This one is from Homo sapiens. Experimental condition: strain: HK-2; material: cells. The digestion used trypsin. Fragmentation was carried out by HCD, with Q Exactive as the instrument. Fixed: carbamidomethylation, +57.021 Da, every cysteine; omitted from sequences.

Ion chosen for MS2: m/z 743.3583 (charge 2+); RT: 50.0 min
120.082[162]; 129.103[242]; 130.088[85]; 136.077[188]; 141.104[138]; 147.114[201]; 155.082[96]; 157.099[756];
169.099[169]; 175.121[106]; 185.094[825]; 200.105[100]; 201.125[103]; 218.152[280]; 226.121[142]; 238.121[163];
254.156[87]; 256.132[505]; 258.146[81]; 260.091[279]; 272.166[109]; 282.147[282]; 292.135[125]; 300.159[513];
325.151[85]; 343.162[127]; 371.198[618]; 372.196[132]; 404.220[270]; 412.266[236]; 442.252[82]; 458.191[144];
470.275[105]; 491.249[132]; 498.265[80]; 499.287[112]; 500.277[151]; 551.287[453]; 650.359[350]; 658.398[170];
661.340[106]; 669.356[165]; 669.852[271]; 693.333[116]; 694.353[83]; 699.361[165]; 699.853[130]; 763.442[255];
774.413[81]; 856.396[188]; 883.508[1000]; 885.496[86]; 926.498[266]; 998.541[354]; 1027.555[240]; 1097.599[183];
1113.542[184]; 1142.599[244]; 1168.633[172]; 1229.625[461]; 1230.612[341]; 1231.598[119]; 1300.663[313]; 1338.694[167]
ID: SGDLGSLYAMTQDK (90%)
Precursor error: +13.7 ppm
Cleavages seen: 6 of 13
Protein: Plexin-B2 (PLXNB2, O15031)
Protein positions: 447-460
Protein's organism: Homo sapiens
Precursor neutral mass: 1484.702 Da
Specificity: one end was not made by the enzyme
Peaks accounted for: 147.114 y1; 491.249 y4; 693.333 y6; 856.396 y7; 1113.542 y10; 260.091 b3; 129.103 y1-H2O; 130.088 y1-NH3; 372.196 y3-H2O; 136.077 Imm-Y